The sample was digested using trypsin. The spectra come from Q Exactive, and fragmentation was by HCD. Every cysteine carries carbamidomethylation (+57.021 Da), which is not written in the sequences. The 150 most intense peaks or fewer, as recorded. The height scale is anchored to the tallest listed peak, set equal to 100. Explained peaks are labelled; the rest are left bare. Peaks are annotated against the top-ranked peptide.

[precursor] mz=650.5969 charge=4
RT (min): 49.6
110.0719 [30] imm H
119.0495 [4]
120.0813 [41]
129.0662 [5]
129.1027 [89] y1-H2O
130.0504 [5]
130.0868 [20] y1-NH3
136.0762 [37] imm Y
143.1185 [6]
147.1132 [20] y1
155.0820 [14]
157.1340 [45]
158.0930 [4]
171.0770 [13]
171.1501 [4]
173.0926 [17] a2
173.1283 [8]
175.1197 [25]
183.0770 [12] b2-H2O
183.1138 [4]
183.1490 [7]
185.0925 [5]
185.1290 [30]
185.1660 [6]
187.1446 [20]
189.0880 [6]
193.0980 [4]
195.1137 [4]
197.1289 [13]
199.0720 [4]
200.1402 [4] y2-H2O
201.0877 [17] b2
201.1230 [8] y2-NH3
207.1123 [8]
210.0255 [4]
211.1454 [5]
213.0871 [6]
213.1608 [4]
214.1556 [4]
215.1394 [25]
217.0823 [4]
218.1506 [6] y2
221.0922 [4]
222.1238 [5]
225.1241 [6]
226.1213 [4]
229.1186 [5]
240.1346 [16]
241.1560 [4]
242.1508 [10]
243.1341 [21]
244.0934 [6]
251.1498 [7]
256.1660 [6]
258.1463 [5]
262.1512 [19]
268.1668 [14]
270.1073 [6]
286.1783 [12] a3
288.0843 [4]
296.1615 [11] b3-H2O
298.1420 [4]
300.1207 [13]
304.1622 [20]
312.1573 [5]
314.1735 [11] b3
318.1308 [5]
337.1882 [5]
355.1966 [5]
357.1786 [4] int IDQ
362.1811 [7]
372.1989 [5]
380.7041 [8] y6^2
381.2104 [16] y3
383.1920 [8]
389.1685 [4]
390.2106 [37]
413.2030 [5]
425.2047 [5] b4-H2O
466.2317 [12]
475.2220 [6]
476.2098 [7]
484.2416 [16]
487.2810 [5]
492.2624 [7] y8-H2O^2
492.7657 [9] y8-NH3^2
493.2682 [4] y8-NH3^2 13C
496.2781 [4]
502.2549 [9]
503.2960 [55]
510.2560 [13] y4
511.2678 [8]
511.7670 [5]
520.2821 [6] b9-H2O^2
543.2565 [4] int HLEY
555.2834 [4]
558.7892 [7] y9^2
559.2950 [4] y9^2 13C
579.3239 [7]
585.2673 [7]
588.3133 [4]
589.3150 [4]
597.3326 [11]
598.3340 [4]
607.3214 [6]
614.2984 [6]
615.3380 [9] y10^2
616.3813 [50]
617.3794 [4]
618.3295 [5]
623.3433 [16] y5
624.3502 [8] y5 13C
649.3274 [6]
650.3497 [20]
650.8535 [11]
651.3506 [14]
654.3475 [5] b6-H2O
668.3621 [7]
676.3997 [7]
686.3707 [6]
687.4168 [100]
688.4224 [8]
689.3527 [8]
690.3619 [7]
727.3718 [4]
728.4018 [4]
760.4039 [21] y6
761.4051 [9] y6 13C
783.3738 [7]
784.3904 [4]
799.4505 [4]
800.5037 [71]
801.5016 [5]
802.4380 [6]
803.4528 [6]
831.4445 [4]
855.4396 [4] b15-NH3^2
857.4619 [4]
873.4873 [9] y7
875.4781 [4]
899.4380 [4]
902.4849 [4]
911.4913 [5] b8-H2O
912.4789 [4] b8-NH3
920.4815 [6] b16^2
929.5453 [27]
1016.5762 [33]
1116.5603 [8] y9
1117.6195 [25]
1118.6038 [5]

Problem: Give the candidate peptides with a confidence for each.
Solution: {"EALEKTEKQLEAIDQLHLEYAK": "very high"}
Probable co-eluting peptide: ALTSEIALLQSR (2+, m/z 651.38): y1 175.1197, b2 185.1290, y2 262.1512, y3 390.2106, b5 502.2549, y4 503.2960, y5 616.3813, b7 686.3707, y6 687.4168, y7 800.5037, y8 929.5453, y9 1016.5762, y10 1117.6195